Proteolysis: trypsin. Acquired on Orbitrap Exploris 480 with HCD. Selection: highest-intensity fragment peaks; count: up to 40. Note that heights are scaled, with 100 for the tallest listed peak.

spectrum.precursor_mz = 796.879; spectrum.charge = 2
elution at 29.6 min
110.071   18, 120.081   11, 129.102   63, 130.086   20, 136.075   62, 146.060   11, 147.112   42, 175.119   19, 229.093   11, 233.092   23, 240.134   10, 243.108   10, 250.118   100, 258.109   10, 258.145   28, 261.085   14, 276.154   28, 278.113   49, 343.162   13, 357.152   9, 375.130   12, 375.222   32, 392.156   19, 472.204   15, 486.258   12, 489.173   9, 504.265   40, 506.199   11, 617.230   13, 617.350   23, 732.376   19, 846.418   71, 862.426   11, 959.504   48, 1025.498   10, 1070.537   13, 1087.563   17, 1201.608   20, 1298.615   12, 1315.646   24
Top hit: NYNNQINDIEVEK (prob. 99%)
Modified residues: none
Calculated mass: 1591.7478 Da
Intensity explained: 87%
What each peak is:
ion	m/z
y1-H2O	129.102
y1-NH3	130.086
immonium Y	136.075
y1	147.112
internal NN	229.093
internal NQ	243.108
a2	250.118
y2-H2O	258.145
b2-NH3	261.085
y2	276.154
b2	278.113
internal IND	343.162
internal NNQ	357.152
b3-NH3	375.130
y3	375.222
b3	392.156
internal NDIE	472.204
y4-H2O	486.258
b4-NH3	489.173
y4	504.265
b4	506.199
b5-NH3	617.230
y5	617.350
y6	732.376
y7	846.418
y8	959.504
y9-NH3	1070.537
y9	1087.563
y10	1201.608
y11-NH3	1298.615
y11	1315.646